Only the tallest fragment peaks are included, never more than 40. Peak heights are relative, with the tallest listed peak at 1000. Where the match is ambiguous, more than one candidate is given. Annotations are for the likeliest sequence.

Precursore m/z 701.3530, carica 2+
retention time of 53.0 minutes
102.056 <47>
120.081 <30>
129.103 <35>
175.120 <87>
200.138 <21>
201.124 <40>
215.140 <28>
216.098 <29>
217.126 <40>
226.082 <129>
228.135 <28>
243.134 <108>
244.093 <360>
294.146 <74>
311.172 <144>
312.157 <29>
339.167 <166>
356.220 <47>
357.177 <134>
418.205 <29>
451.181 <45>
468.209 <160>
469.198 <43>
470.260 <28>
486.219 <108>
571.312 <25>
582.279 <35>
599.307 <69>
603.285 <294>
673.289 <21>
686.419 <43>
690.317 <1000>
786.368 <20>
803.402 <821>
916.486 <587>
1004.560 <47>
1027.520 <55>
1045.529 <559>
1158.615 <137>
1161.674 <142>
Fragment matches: 175.12 (y1 +R) | 418.21 (y3 +NE) | 603.29 (y5 +GQ) | 690.32 (y6 +S) | 803.40 (y7 +I) | 916.49 (y8 +L) | 1045.53 (y9 +E) | 1158.62 (y10 +I) | 244.09 (b2 +EN) | 357.18 (b3 +I) | 486.22 (b4 +E) | 599.31 (b5 +L) | 673.29 (y6-NH3) | 1027.52 (y9-H2O) | 226.08 (b2-H2O) | 339.17 (b3-H2O) | 468.21 (b4-H2O) | 469.20 (b4-NH3) | 582.28 (b5-NH3) | 102.06 (a1) | 216.10 (a2) | 571.31 (a5) | 200.14 (internal NI-CO) | 201.12 (internal IS) | 215.14 (internal IE-CO) | 228.14 (internal NI) | 243.13 (internal IE) | 356.22 (internal IEL) | 470.26 (internal NIEL)
Call: ENIELISGQNER
Confidence in the match: 0.99
Monoisotopic mass: 1400.6896 Da; Mass error: +1.3 ppm; Bond coverage: 8 of 11; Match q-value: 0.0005

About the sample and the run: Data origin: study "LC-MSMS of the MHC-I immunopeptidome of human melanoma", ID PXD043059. The sample was prepared from Homo sapiens. Tissue or cell lysis in CHAPS buffer, MHC I immunoprecipitation with W6/32 antibody beads, acid elution, C18 stage-tip peptide isolation; nanoLC-MS/MS on Orbitrap (Q Exactive HF / HF-X), positive mode, data-dependent acquisition. Conditions of this sample: extract: MHC class I immunoprecipitated peptides. The peptides were measured without protease digestion.